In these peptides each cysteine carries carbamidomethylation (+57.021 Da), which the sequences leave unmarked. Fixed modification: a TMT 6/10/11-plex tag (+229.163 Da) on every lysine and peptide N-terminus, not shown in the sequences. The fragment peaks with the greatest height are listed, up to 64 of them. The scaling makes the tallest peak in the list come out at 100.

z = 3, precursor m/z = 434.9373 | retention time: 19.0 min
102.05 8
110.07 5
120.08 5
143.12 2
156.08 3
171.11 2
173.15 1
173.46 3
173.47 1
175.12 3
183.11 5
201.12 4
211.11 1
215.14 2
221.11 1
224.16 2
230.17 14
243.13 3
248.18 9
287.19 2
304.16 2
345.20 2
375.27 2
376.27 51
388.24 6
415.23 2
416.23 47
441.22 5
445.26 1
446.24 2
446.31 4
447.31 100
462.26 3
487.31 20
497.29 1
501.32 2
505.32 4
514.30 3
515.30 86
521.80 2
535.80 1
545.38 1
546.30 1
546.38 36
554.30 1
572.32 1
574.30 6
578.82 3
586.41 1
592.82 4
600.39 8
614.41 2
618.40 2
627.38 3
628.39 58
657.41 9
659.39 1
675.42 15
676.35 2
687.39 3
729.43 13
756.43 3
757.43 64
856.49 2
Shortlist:
1. GEVLEVAK, 0.99
Calculated mass: 1301.7960 Da
Share of listed intensity explained: 83%
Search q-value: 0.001
Neutral mass: 1301.790 Da
Order not shown by the fragments: none
Peak annotations:
102.05 8 Imm-E
110.07 5 ?
120.08 5 ?
143.12 2 VA-CO internal
156.08 3 ?
171.11 2 VA internal
173.15 1 ?
173.46 3 ?
173.47 1 ?
175.12 3 ?
183.11 5 ?
201.12 4 ?
211.11 1 ?
215.14 2 LE-CO internal
221.11 1 ?
224.16 2 y2++
230.17 14 intact tag
243.13 3 LE internal
248.18 9 ?
287.19 2 b1
304.16 2 ?
345.20 2 ?
375.27 2 ?
376.27 51 y1
388.24 6 a2
415.23 2 ?
416.23 47 b2
441.22 5 ?
445.26 1 ?
446.24 2 ?
446.31 4 ?
447.31 100 y2
462.26 3 ?
487.31 20 a3
497.29 1 b3-H2O
501.32 2 ?
505.32 4 ?
514.30 3 ?
515.30 86 b3
521.80 2 ?
535.80 1 ?
545.38 1 ?
546.30 1 ?
546.38 36 y3
554.30 1 ?
572.32 1 ?
574.30 6 ?
578.82 3 ?
586.41 1 ?
592.82 4 ?
600.39 8 a4
614.41 2 ?
618.40 2 ?
627.38 3 ?
628.39 58 b4
657.41 9 y4-H2O
659.39 1 ?
675.42 15 y4
676.35 2 ?
687.39 3 ?
729.43 13 a5
756.43 3 ?
757.43 64 b5
856.49 2 b6

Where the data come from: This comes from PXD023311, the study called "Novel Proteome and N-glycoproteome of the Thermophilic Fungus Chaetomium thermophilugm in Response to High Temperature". Species: Thermochaetoides thermophila. Sample details: strain: CGMCC 3.17990; material: mycelium; medium: CCM medium; time: 3 days growth; temperature: 30, 50 and 55 °C mixed in one TMT set; fraction: 14. Digestion of the proteins employed trypsin. The peptide ions were fragmented by HCD; the mass spectrometer was Q Exactive Plus.